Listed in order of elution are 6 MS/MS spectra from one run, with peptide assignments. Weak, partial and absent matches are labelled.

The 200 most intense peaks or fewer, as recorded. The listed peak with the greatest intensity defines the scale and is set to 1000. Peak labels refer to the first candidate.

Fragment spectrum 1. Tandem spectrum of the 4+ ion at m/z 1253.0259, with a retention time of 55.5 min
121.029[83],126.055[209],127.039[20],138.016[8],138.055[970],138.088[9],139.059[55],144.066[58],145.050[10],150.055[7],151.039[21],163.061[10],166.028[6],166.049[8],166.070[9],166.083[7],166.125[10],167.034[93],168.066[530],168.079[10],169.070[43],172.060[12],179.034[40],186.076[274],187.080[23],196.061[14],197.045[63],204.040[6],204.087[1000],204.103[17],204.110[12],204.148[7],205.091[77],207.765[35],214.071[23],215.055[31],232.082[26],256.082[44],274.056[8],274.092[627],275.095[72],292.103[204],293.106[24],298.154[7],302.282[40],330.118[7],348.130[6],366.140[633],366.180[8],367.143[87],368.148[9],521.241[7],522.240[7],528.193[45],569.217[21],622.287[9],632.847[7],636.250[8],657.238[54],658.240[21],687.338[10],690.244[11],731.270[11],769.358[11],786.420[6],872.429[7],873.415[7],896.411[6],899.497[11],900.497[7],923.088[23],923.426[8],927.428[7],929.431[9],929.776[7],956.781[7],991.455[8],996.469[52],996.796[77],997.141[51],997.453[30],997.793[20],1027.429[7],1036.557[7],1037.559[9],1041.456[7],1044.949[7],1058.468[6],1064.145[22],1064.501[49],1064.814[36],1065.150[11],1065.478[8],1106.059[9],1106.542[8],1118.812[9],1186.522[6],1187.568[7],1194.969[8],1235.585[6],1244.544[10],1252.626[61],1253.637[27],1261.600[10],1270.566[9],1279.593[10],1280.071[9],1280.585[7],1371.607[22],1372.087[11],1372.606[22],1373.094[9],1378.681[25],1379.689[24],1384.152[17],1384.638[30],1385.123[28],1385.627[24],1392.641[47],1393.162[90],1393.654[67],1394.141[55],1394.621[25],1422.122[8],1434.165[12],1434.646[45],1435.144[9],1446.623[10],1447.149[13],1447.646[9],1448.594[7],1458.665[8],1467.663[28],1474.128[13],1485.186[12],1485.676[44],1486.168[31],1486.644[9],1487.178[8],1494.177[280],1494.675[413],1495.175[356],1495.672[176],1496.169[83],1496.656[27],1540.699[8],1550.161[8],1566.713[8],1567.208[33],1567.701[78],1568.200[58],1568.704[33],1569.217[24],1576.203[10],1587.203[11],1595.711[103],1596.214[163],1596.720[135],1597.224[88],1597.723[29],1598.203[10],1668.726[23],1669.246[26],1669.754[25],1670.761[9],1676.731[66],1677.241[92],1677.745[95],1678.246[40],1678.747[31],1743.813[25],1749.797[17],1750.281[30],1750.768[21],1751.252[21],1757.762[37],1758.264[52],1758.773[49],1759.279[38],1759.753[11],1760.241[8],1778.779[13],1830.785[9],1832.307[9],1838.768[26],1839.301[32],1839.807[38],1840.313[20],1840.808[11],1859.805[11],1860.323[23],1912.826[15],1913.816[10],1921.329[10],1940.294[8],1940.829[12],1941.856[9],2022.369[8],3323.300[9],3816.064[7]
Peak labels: nothing assigned
Suggested sequence: unidentified

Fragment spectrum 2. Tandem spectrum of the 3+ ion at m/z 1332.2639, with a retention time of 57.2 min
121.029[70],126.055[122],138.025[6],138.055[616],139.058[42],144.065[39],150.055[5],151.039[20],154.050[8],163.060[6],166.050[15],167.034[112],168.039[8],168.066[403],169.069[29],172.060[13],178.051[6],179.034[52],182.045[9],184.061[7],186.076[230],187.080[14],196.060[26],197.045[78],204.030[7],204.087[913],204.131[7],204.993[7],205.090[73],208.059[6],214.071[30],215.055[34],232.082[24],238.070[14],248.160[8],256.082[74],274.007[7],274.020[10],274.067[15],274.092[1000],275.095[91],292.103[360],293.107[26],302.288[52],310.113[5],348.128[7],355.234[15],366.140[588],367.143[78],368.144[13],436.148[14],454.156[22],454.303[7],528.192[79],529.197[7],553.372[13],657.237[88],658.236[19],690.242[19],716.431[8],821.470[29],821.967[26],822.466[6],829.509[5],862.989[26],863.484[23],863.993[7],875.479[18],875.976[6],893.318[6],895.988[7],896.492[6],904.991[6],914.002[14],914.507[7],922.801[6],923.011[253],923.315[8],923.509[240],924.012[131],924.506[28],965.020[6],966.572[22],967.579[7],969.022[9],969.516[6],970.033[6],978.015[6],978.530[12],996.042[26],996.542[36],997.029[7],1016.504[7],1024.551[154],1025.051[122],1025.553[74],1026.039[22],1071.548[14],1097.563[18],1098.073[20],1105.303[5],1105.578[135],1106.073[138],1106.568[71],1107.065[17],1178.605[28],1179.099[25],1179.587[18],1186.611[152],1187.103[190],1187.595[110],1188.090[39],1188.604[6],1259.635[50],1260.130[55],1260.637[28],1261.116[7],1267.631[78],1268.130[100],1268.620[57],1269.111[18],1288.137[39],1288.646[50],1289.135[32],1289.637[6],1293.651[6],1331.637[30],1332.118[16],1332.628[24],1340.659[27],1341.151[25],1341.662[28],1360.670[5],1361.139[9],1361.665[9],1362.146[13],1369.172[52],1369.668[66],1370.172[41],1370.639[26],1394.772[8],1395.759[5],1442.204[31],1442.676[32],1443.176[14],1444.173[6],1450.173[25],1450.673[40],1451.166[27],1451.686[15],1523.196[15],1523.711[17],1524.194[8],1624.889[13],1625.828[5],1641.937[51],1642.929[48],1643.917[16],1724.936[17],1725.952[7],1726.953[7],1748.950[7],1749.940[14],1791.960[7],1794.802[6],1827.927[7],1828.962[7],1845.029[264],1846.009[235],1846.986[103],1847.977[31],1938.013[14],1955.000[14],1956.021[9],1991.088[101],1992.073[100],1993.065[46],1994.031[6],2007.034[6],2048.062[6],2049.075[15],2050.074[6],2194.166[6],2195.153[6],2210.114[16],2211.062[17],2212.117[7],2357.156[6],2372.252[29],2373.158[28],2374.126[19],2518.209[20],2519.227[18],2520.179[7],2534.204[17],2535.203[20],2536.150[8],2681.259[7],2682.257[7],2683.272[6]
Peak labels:
- b3, 355.23
- b5, 553.37
- b8, 966.57
- y9-H2O, 1071.55
- HexNAc fragment oxonium, 138.06
- HexNAc fragment oxonium, 144.07
- HexNAc-2H2O oxonium, 168.07
- HexNAc-H2O oxonium, 186.08
- HexNAc oxonium, 204.09
- NeuAc-H2O oxonium, 274.09
- NeuAc oxonium, 292.10
- HexHexNAc oxonium, 366.14
- Hex2HexNAc oxonium, 528.19
- HexHexNAcNeuAc oxonium, 657.24
- Y0 2+, 821.47
- Y1 2+, 923.01
- Y1+Fuc 2+, 996.04
- Y2 2+, 1024.55
- Y2+Fuc 2+, 1097.56
- Y3 2+, 1105.58
- Y4 2+, 1186.61
- Y5 2+, 1267.63
- Y0, 1641.94
- Y1, 1845.03
- Y1+Fuc, 1991.09
- Y3, 2210.11
- Y5, 2534.20
- HexNAc fragment oxonium isotope, 139.06
- HexNAc-2H2O oxonium isotope, 169.07
- HexNAc-H2O oxonium isotope, 187.08
- HexNAc oxonium isotope, 205.09
- NeuAc-H2O oxonium isotope, 275.10
- NeuAc oxonium isotope, 293.11
- HexHexNAc oxonium isotope, 367.14
- HexHexNAc oxonium 2nd isotope, 368.14
- Hex2HexNAc oxonium isotope, 529.20
- HexHexNAcNeuAc oxonium isotope, 658.24
- Y0 2+ isotope, 821.97
- Y0 2+ 2nd isotope, 822.47
- Y1 2+ isotope, 923.51
- Y1 2+ 2nd isotope, 924.01
- Y1 2+ 3rd isotope, 924.51
- b8 isotope, 967.58
- Y1+Fuc 2+ isotope, 996.54
- Y2 2+ isotope, 1025.05
- Y2 2+ 2nd isotope, 1025.55
- Y2+Fuc 2+ isotope, 1098.07
- Y3 2+ isotope, 1106.07
- Y3 2+ 2nd isotope, 1106.57
- Y3 2+ 3rd isotope, 1107.07
- Y4 2+ isotope, 1187.10
- Y4 2+ 2nd isotope, 1187.60
- Y4 2+ 3rd isotope, 1188.09
- Y5 2+ isotope, 1268.13
- Y5 2+ 2nd isotope, 1268.62
- Y0 isotope, 1642.93
- Y5 isotope, 2535.20
Suggested sequence: LLQVVYLHSNN[Glycan:HexNAc4Hex5Fuc1NeuAc2]ITK at M+2, probability 0.90
Cleavages seen: 3 of 13

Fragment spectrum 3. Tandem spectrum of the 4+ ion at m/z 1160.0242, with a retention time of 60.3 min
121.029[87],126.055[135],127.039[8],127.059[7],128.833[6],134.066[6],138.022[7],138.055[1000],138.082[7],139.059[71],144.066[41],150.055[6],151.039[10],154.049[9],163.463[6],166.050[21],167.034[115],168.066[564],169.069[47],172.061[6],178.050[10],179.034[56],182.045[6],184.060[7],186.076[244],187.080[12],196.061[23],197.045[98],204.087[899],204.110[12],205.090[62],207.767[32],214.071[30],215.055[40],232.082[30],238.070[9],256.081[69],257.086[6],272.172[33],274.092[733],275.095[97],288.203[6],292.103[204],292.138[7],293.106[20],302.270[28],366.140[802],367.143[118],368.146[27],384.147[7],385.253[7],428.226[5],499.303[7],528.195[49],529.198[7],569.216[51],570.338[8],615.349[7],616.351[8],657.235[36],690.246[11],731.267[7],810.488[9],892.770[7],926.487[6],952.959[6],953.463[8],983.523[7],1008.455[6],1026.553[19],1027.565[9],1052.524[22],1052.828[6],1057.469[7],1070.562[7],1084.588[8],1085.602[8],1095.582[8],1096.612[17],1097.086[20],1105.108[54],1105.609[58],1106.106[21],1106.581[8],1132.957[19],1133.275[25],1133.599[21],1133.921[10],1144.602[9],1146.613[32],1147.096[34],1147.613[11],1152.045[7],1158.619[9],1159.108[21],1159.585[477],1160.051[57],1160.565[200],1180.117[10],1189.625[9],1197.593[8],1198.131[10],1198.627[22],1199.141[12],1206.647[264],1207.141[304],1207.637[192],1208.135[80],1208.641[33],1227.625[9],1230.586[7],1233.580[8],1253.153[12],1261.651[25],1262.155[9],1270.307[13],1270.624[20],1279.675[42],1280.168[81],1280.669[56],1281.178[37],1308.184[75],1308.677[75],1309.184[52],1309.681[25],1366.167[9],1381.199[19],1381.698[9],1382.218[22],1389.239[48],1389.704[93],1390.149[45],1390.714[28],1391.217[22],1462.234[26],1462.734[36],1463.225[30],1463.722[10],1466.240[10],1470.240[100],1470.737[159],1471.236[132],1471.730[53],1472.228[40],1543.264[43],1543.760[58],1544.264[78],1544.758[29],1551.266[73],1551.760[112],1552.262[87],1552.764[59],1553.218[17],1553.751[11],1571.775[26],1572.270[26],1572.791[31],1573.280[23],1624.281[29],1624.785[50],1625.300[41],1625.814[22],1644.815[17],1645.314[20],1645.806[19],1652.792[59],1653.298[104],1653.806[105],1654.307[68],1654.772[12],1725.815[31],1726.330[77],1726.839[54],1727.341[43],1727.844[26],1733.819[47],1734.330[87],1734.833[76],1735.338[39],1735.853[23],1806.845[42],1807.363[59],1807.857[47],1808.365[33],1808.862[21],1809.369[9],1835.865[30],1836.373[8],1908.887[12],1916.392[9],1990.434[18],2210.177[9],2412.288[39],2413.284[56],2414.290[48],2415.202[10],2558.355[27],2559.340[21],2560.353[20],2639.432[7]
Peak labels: nothing assigned
Suggested sequence: no confident match

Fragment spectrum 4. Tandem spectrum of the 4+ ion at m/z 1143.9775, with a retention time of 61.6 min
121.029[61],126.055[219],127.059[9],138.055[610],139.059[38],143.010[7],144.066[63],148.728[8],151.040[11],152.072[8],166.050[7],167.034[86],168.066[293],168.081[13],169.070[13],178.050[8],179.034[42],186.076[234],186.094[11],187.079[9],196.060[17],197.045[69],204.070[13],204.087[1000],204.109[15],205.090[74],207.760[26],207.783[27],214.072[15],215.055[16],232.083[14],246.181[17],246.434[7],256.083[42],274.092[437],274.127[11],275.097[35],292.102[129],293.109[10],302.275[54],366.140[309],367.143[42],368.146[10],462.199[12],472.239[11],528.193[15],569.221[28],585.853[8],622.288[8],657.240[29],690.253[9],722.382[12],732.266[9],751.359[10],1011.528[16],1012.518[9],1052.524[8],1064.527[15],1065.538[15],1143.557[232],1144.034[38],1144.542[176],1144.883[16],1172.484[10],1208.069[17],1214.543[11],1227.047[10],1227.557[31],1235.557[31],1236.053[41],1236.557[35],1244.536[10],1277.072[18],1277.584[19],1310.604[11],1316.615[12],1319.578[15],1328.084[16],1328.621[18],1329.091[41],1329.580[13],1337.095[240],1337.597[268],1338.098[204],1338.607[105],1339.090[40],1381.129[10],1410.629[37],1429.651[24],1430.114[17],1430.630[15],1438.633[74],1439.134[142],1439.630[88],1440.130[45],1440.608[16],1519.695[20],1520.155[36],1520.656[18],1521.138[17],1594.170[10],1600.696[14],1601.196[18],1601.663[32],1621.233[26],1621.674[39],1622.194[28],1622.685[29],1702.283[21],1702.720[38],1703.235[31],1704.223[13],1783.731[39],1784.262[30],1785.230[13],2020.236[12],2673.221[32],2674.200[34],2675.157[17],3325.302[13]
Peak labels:
- y2, 246.18
- b5, 472.24
- b7, 722.38
- b10, 1064.53
- b13, 1429.65
- b15, 1600.70
- HexNAc fragment oxonium, 138.06
- HexNAc fragment oxonium, 144.07
- HexNAc-2H2O oxonium, 168.07
- HexNAc-H2O oxonium, 186.08
- HexNAc oxonium, 204.09
- HexHexNAc oxonium, 366.14
- Hex2HexNAc oxonium, 528.19
- Y0 2+, 1235.56
- Y1 2+, 1337.10
- Y2 2+, 1438.63
- Y3 2+, 1519.70
- Y1, 2673.22
- HexNAc fragment oxonium isotope, 139.06
- HexNAc-2H2O oxonium isotope, 169.07
- HexNAc-H2O oxonium isotope, 187.08
- HexNAc oxonium isotope, 205.09
- HexHexNAc oxonium isotope, 367.14
- HexHexNAc oxonium 2nd isotope, 368.15
- b10 isotope, 1065.54
- Y0 2+ isotope, 1236.05
- Y0 2+ 2nd isotope, 1236.56
- Y1 2+ isotope, 1337.60
- Y1 2+ 2nd isotope, 1338.10
- Y1 2+ 3rd isotope, 1338.61
- Y2 2+ isotope, 1439.13
- Y2 2+ 2nd isotope, 1439.63
- Y2 2+ 3rd isotope, 1440.13
Suggested sequence: DGSIVIHNLDYSDNGTFTC[Carbamidomethyl]DVK with an N-glycan of about 2102 Da, composition not settled, taking the precursor as the M+1 isotope peak, probability 0.90

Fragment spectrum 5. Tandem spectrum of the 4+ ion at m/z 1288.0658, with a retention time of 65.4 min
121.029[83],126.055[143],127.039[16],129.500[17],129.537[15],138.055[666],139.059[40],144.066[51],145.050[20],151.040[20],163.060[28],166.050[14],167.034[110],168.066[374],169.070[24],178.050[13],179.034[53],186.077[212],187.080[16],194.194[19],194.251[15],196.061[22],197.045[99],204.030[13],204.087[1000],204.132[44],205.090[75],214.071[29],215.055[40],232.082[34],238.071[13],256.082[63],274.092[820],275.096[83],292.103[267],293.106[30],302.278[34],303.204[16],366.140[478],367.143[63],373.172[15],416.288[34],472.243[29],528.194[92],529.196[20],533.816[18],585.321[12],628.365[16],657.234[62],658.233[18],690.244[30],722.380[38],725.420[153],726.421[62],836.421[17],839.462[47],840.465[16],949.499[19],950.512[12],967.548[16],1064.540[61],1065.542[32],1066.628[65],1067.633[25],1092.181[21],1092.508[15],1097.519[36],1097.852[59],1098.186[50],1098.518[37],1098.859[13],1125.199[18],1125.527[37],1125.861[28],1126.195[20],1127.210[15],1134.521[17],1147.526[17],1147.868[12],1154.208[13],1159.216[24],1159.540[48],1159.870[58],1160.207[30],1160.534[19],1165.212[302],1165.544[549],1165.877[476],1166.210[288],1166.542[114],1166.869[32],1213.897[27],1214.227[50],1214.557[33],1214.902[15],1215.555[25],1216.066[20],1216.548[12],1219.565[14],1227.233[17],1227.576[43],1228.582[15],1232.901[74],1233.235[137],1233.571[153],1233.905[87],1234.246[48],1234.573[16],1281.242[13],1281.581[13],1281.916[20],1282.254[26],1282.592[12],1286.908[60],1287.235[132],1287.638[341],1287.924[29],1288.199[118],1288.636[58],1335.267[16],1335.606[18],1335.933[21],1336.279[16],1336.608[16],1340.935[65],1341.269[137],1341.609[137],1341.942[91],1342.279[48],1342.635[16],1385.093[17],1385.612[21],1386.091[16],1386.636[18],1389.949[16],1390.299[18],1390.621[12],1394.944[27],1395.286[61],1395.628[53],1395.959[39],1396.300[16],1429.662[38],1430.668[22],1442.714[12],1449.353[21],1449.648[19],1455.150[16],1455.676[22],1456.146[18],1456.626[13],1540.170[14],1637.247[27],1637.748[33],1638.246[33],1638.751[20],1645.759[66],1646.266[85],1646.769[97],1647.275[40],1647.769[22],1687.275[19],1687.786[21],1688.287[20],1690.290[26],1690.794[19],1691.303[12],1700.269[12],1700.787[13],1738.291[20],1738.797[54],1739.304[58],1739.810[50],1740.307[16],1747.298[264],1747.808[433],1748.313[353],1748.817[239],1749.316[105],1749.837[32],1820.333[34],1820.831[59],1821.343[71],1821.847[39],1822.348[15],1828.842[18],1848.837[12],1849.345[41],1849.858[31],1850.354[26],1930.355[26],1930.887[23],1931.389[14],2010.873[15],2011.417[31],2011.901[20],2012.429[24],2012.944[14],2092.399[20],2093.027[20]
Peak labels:
- y2, 204.13
- y3, 303.20
- y4, 416.29
- y6, 628.37
- y7, 725.42
- y8, 839.46
- y9, 967.55
- y10, 1066.63
- y10 2+, 533.82
- y13, 1442.71
- b4, 373.17
- b5, 472.24
- b6, 585.32
- b7, 722.38
- b8, 836.42
- b9, 949.50
- b10, 1064.54
- b11, 1227.58
- b13, 1429.66
- b17, 1848.84
- y22-NH3 2+, 1219.57
- a17, 1820.83
- HexNAc fragment oxonium, 138.06
- HexNAc fragment oxonium, 144.07
- HexNAc-2H2O oxonium, 168.07
- HexNAc-H2O oxonium, 186.08
- HexNAc oxonium, 204.09
- NeuAc-H2O oxonium, 274.09
- NeuAc oxonium, 292.10
- HexHexNAc oxonium, 366.14
- Hex2HexNAc oxonium, 528.19
- HexHexNAcNeuAc oxonium, 657.23
- Y0 3+, 1097.52
- Y1 3+, 1165.21
- Y1+Fuc 3+, 1213.90
- Y2 3+, 1232.90
- Y4 3+, 1340.94
- Y5 3+, 1394.94
- Y0 2+, 1645.76
- Y1 2+, 1747.30
- Y1+Fuc 2+, 1820.33
- HexNAc fragment oxonium isotope, 139.06
- HexNAc-2H2O oxonium isotope, 169.07
- HexNAc-H2O oxonium isotope, 187.08
- HexNAc oxonium isotope, 205.09
- NeuAc-H2O oxonium isotope, 275.10
- NeuAc oxonium isotope, 293.11
- HexHexNAc oxonium isotope, 367.14
- Hex2HexNAc oxonium isotope, 529.20
- HexHexNAcNeuAc oxonium isotope, 658.23
- y7 isotope, 726.42
- y8 isotope, 840.47
- b10 isotope, 1065.54
- y10 isotope, 1067.63
- Y0 3+ isotope, 1097.85
- Y0 3+ 2nd isotope, 1098.19
- Y0 3+ 3rd isotope, 1098.52
- Y1 3+ isotope, 1165.54
- Y1 3+ 2nd isotope, 1165.88
- Y1 3+ 3rd isotope, 1166.21
- Y1+Fuc 3+ isotope, 1214.23
- Y1+Fuc 3+ 2nd isotope, 1214.56
- b11 isotope, 1228.58
- Y2 3+ isotope, 1233.24
- Y2 3+ 2nd isotope, 1233.57
- Y2 3+ 3rd isotope, 1233.91
- Y4 3+ isotope, 1341.27
- Y4 3+ 2nd isotope, 1341.61
- Y4 3+ 3rd isotope, 1341.94
- Y5 3+ isotope, 1395.29
- Y5 3+ 2nd isotope, 1395.63
- Y5 3+ 3rd isotope, 1395.96
- b13 isotope, 1430.67
- Y0 2+ isotope, 1646.27
- Y0 2+ 2nd isotope, 1646.77
- Y0 2+ 3rd isotope, 1647.28
- Y1 2+ isotope, 1747.81
- Y1 2+ 2nd isotope, 1748.31
- Y1 2+ 3rd isotope, 1748.82
- a17 isotope, 1821.85
Suggested sequence: DGSIVIHNLDYSDN[Glycan:HexNAc3Hex5Fuc1NeuAc1]GTFTC[Carbamidomethyl]DVKNPPDIVGK at M+2, probability 0.90
Cleavages seen: 18 of 29

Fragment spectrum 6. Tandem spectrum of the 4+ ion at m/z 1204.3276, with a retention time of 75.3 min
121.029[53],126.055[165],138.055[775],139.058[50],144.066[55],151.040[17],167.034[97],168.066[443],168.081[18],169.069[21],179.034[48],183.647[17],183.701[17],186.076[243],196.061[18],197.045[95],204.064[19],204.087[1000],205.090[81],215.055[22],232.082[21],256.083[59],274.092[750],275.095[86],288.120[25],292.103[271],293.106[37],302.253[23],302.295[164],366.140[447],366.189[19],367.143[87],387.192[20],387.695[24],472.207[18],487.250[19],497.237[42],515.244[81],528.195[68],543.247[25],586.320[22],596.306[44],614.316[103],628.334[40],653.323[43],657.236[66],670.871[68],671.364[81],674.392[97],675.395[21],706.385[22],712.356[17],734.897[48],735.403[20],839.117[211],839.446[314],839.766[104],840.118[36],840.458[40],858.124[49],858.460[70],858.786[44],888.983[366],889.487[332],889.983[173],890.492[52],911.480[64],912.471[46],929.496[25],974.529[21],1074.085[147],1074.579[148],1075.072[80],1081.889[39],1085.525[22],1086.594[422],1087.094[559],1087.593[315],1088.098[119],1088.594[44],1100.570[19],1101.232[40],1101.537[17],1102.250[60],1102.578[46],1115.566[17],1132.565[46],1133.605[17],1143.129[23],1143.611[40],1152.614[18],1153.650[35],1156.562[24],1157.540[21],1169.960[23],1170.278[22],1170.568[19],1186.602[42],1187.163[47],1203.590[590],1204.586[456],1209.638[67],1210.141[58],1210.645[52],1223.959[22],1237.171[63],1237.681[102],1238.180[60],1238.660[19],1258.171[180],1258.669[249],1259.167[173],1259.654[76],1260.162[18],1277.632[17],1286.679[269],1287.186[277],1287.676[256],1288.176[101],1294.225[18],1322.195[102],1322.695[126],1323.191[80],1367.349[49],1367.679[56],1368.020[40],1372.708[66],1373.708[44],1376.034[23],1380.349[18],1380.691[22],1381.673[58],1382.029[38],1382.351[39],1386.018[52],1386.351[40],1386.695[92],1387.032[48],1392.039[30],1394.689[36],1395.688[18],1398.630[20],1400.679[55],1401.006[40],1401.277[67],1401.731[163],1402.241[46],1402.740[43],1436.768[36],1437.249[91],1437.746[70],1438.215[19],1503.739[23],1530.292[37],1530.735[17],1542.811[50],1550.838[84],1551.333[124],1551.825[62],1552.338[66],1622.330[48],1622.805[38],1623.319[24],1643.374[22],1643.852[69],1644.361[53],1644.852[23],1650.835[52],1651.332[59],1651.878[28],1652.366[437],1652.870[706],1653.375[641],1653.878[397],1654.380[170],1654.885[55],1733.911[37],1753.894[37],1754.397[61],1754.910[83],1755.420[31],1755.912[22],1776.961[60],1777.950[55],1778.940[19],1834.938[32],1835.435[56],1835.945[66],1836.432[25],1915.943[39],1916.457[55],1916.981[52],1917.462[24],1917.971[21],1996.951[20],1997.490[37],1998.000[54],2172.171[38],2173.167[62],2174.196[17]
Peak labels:
- y6, 674.39
- y16, 1776.96
- y16 2+, 888.98
- y20, 2172.17
- y20 2+, 1086.59
- y21 2+, 1143.13
- y23 2+, 1237.17
- y26 2+, 1401.28
- b5, 515.24
- b6, 628.33
- b9, 929.50
- b5-H2O, 497.24
- b9-H2O, 911.48
- b9-NH3, 912.47
- a5, 487.25
- HexNAc fragment oxonium, 138.06
- HexNAc fragment oxonium, 144.07
- HexNAc-2H2O oxonium, 168.07
- HexNAc-H2O oxonium, 186.08
- HexNAc oxonium, 204.09
- HexHexNAc oxonium, 366.14
- Hex2HexNAc oxonium, 528.20
- Y0 2+, 1550.84
- Y1 2+, 1652.37
- Y2 2+, 1753.89
- Y3 2+, 1834.94
- Y4 2+, 1915.94
- int ADT, 288.12
- HexNAc fragment oxonium isotope, 139.06
- HexNAc-2H2O oxonium isotope, 169.07
- HexNAc oxonium isotope, 205.09
- HexHexNAc oxonium isotope, 367.14
- y6 isotope, 675.40
- y16 2+ isotope, 889.49
- y16 2+ 2nd isotope, 889.98
- y16 2+ 3rd isotope, 890.49
- y20 2+ isotope, 1087.09
- y20 2+ 2nd isotope, 1087.59
- y20 2+ 3rd isotope, 1088.10
- y23 2+ isotope, 1237.68
- y23 2+ 2nd isotope, 1238.18
- Y0 2+ isotope, 1551.33
- Y0 2+ 2nd isotope, 1551.83
- Y0 2+ 3rd isotope, 1552.34
- Y1 2+ isotope, 1652.87
- Y1 2+ 2nd isotope, 1653.38
- Y1 2+ 3rd isotope, 1653.88
- Y2 2+ isotope, 1754.40
- Y2 2+ 2nd isotope, 1754.91
- Y2 2+ 3rd isotope, 1755.42
- y16 isotope, 1777.95
- y16 2nd isotope, 1778.94
- Y3 2+ isotope, 1835.44
- Y3 2+ 2nd isotope, 1835.95
- Y3 2+ 3rd isotope, 1836.43
- Y4 2+ isotope, 1916.46
- y20 isotope, 2173.17
Suggested sequence: IADTNITSIPQGLPPSLTELHLDGNKISR, glycosylated (about 1712 Da of glycan, composition uncertain), taking the precursor as the M+2 isotope peak, probability 0.90

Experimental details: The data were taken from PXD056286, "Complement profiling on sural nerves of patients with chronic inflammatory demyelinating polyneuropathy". Organism: Homo sapiens. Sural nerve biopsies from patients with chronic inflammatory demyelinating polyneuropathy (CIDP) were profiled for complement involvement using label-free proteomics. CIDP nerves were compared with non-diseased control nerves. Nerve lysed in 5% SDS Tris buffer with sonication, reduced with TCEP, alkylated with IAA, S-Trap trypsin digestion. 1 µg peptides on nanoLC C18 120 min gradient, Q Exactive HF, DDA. Sample details: material: sural nerve. Cleaved with trypsin. MS2 spectra: HCD, acquired on Q Exactive HF.